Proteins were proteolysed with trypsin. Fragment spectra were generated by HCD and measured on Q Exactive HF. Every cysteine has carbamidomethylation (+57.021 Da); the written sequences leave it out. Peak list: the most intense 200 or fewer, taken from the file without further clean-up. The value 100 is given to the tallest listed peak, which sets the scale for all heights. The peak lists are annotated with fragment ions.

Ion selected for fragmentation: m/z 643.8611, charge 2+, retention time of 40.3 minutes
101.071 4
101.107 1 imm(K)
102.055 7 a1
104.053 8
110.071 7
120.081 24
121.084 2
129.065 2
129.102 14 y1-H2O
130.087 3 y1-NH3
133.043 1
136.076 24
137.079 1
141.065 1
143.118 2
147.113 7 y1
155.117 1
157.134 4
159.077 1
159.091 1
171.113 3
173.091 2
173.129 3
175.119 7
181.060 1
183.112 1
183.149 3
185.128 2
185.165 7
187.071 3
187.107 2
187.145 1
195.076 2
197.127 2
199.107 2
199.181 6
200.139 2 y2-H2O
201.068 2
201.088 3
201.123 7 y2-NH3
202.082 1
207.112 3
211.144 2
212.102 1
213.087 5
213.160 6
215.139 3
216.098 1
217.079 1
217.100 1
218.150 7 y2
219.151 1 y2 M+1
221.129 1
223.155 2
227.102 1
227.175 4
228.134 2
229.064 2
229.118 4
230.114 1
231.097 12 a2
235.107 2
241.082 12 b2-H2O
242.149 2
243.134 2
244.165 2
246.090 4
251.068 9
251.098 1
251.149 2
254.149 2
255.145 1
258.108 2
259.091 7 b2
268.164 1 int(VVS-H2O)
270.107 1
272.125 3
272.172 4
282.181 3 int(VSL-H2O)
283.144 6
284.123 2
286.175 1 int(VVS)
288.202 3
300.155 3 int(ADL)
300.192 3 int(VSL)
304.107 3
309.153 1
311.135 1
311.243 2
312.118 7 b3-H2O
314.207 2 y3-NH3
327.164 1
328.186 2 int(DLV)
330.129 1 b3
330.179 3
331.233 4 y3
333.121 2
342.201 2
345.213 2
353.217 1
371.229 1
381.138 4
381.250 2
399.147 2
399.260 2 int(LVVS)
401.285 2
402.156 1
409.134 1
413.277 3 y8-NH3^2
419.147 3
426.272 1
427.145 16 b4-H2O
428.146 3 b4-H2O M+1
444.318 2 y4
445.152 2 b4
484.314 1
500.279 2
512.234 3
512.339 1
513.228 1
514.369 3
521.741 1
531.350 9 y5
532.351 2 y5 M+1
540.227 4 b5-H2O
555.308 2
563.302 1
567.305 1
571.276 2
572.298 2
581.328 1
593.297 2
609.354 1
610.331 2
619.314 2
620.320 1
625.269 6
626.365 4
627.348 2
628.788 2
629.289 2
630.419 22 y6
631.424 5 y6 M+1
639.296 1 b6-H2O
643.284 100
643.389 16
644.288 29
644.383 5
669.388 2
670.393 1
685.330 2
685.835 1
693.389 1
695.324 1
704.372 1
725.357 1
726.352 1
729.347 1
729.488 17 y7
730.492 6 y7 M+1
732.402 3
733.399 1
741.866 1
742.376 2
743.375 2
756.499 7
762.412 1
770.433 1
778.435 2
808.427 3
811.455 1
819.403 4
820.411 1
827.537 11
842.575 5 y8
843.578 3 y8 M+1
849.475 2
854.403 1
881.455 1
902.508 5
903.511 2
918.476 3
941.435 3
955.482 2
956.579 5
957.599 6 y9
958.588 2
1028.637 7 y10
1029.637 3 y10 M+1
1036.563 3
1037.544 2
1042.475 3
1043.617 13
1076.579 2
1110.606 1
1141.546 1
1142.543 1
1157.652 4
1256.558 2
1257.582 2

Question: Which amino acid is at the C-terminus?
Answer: That is lysine (K).

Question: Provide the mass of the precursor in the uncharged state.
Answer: Result 1285.708 Da; calc: (m/z − 1.00728) × 2.

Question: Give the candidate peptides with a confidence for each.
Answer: EEADLVVSLIAK (99%)

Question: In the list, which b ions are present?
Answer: b2, b3 and b4.